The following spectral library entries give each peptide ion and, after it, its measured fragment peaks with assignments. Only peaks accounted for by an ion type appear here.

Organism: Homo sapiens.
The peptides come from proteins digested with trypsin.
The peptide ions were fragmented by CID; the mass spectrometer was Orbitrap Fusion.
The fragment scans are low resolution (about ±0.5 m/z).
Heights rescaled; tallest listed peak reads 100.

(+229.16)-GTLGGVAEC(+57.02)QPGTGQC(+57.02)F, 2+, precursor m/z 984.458
714.32	20	b6
766.27	78	y7
767.19	10	y7 13C
785.43	18	b7
914.43	19	b8
975.63	22	prec-H2O^2
1054.21	20	y9
1074.47	21	b9
1183.41	16	y10
1202.55	100	b10
1203.56	16	b10 13C
1254.40	29	y11
1457.64	18	b13
1467.51	15	y14
1642.77	16	b15
How sure: very high